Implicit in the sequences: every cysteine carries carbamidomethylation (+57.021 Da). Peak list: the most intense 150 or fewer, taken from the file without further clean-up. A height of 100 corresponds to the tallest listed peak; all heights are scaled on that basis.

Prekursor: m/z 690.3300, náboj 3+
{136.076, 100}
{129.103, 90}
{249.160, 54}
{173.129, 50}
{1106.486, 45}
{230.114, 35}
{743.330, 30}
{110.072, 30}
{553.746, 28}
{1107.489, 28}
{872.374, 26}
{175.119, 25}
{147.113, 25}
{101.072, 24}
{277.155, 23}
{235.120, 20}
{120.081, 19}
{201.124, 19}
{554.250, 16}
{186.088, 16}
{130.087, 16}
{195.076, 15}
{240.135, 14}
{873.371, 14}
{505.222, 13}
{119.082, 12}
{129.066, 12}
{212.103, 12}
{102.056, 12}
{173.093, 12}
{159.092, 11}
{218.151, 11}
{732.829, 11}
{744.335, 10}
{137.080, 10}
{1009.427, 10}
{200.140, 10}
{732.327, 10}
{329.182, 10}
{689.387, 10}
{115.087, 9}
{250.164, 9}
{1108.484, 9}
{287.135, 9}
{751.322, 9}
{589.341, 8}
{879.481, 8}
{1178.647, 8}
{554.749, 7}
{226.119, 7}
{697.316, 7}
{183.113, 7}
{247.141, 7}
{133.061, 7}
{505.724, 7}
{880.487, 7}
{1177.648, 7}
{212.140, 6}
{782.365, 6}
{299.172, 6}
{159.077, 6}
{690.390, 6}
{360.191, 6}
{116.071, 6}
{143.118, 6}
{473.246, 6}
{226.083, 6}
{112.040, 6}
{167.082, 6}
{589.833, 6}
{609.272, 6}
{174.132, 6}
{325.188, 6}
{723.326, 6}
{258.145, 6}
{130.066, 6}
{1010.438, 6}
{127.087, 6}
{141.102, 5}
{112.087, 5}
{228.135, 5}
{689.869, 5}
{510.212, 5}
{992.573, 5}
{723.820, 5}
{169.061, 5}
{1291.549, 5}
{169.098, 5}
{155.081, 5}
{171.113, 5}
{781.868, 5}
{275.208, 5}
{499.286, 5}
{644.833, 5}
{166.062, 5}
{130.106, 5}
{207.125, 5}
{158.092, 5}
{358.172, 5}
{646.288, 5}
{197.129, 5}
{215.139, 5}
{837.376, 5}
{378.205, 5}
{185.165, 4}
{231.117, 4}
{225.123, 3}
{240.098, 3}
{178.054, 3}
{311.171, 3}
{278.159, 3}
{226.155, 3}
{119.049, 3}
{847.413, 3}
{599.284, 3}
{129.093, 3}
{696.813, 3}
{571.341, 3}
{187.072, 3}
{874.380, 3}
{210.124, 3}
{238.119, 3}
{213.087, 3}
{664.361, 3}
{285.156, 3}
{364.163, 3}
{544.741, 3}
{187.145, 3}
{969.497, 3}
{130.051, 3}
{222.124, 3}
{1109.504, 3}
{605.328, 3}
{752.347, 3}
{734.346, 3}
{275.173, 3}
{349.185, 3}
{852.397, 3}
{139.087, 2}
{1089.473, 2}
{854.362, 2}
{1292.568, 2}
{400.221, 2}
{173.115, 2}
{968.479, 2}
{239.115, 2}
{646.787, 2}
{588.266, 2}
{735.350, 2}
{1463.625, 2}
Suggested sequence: YLTQVATGQPHEGSSYSSR via the M+1 peak (prob. 90%)
Modified residues: none
Chemical formula: C88H134N26O32
Calculated mass: 2066.9657 Da
Cleavages seen: 13 of 18
Protein match: Mediator of RNA polymerase II transcription subunit 11 (MED11, Q9P086)
Protein positions: 69-87
Residues whose order the peaks leave open: Y1-L2, G8-Q9, G13-S14, S15-Y16
Labelled peaks:
- 101.072: immonium Q
- 102.056: immonium E
- 110.072: immonium H
- 112.087: immonium R-NH3
- 136.076: immonium Y
- 137.080: immonium Y iso1
- 158.092: y1-NH3
- 175.119: y1
- 212.103: int. ATG-H2O
- 230.114: int. ATG
- 231.117: int. ATG iso1
- 249.160: a2
- 250.164: a2 iso1
- 277.155: b2
- 278.159: b2 iso1
- 287.135: int. TGQ
- 299.172: int. QVA
- 311.171: int. TQV-H2O
- 329.182: int. TQV
- 349.185: y3
- 358.172: int. ATGQ
- 360.191: b3-H2O
- 364.163: int. PHE
- 378.205: b3
- 400.221: int. TQVA
- 505.222: y9++
- 505.724: y9++ iso1
- 544.741: y10-H2O++
- 553.746: y10++
- 554.250: y10++ iso1
- 554.749: y10++ iso2
- 599.284: y5
- 605.328: b5
- 609.272: y11-NH3++
- 646.288: y12++
- 646.787: y12++ iso1
- 696.813: y13++
- 697.316: y13++ iso1
- 723.326: y14-H2O++
- 732.327: y14++
- 732.829: y14++ iso1
- 743.330: y7
- 744.335: y7 iso1
- 781.868: y15++
- 782.365: y15++ iso1
- 837.376: y16-NH3++
- 854.362: y8-H2O
- 872.374: y8
- 873.371: y8 iso1
- 874.380: y8 iso2
- 1009.427: y9
- 1010.438: y9 iso1
- 1089.473: y10-NH3
- 1106.486: y10
- 1107.489: y10 iso1
- 1108.484: y10 iso2
- 1291.549: y12

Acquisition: The sample comes from Homo sapiens. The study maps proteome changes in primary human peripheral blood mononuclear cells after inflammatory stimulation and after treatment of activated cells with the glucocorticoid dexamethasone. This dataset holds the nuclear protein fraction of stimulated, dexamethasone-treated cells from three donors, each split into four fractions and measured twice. Conditions of this sample: material: peripheral blood mononuclear cells; treatment: inflammatory stimulation plus dexamethasone; extract: nuclear proteins; method: Q Exactive LC-MS/MS. Digestion enzyme: trypsin. The fragmentation method was HCD.